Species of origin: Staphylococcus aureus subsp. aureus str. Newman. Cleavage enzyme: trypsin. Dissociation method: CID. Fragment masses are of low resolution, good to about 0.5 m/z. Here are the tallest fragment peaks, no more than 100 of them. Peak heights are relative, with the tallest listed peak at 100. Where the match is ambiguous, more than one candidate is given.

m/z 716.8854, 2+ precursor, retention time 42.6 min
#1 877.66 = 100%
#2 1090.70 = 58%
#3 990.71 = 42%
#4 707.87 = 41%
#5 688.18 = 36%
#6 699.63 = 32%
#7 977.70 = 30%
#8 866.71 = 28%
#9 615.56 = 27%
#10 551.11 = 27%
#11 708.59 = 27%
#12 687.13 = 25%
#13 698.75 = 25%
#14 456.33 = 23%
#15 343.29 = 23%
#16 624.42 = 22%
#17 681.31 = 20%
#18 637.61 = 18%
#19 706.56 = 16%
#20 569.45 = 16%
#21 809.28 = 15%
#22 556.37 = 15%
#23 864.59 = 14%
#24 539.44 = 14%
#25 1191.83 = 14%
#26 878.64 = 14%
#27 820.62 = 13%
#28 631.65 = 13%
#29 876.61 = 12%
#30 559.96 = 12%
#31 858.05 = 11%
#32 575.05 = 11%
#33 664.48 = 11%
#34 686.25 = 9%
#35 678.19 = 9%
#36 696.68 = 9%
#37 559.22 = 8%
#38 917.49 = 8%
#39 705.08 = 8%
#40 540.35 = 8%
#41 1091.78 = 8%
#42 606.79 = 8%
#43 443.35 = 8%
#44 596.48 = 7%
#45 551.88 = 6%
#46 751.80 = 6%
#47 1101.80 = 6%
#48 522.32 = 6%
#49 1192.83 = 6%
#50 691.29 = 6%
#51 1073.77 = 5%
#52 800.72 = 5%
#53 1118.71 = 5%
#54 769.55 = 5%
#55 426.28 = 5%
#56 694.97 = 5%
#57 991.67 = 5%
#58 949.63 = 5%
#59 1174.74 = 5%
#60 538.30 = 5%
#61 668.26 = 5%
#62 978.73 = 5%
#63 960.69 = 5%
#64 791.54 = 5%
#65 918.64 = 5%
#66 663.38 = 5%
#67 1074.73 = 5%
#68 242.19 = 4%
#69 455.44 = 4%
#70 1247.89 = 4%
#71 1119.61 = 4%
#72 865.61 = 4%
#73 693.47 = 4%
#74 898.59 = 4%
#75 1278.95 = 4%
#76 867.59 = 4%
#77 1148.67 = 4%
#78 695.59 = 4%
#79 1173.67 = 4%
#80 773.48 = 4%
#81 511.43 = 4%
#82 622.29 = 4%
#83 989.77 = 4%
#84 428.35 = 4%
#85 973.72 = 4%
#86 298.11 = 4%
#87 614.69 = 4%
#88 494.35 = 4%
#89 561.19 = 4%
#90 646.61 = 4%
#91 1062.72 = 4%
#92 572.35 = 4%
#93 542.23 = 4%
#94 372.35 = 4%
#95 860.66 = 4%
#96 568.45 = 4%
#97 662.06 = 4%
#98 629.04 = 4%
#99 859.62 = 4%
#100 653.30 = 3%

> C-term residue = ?
That is lysine (K).

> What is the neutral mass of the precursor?
Mass (neutral) 1431.756 Da, computed as (m/z − 1.00728) × 2.

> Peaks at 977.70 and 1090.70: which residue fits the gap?
Observed 113.00, residue mass 113.08, matched to leucine or isoleucine (L/I).

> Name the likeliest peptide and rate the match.
1) ANEQLGNHIITSK[Label:13C(6)15N(2)] - 99%

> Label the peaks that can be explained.
242.19 -> y2 | 343.29 -> y3 | 426.28 -> b4-NH3 | 443.35 -> b4 | 456.33 -> y4 | 538.30 -> b5-H2O | 539.44 -> b5-NH3 | 551.11 -> y10-H2O^2 | 556.37 -> b5 | 559.96 -> y10^2 | 569.45 -> y5 | 615.56 -> y11-H2O^2 | 624.42 -> y11^2 | 706.56 -> y6 | 707.87 -> parent-H2O^2 | 820.62 -> y7 | 859.62 -> y8-H2O | 860.66 -> y8-NH3 | 864.59 -> b8 | 865.61 -> b8 iso1 | 877.66 -> y8 | 878.64 -> y8 iso1 | 949.63 -> a9 | 973.72 -> y9-NH3 | 977.70 -> b9 | 978.73 -> b9 iso1 | 990.71 -> y9 | 991.67 -> y9 iso1 | 1062.72 -> a10 | 1090.70 -> b10 | 1091.78 -> b10 iso1 | 1101.80 -> y10-NH3 | 1118.71 -> y10 | 1119.61 -> y10 iso1 | 1173.67 -> b11-H2O | 1174.74 -> b11-NH3 | 1191.83 -> b11 | 1192.83 -> b11 iso1 | 1247.89 -> y11

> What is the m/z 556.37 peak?
For m/z 556.37, the assignment is b5: the first 5 residues (ANEQL), charge 1+.

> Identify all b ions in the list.
b4, b5, b8, b9, b10 and b11.